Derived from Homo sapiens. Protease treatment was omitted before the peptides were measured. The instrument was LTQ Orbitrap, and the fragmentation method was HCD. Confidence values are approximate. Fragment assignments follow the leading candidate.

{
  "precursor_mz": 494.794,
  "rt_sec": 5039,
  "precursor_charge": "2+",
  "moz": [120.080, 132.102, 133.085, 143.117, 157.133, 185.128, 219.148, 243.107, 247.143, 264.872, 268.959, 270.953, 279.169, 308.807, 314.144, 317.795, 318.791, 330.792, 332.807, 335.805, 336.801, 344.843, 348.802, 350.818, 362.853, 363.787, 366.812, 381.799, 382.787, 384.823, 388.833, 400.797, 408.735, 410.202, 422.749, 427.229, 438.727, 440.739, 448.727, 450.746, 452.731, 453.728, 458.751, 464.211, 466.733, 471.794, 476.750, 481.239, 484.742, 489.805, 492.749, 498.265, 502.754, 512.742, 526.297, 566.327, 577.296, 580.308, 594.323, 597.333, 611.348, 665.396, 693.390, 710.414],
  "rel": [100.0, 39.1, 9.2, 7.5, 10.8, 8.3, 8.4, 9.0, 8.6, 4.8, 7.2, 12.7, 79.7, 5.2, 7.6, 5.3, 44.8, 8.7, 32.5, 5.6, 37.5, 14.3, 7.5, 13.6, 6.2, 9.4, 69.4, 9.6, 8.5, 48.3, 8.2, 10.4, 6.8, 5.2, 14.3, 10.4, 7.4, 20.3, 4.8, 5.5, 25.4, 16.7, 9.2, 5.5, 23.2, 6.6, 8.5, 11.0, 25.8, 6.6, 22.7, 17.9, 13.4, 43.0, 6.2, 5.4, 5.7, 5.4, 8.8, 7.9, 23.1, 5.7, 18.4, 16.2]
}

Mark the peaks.
y(1) (132.102), y(2) (279.169), b(2) (185.128), b(4) (427.229), b(5) (498.265), b(6) (611.348), b(7) (710.414), b(4)-NH3 (410.202), b(5)-NH3 (481.239), b(6)-NH3 (594.323), b(7)-NH3 (693.390), a(2) (157.133), int NQA (314.144), immonium F (120.080)

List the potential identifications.
ALNQALVFL
ID confidence: 99%

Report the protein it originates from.
Tetratricopeptide repeat protein 22 (TTC22, Q5TAA0), residues 411 to 419.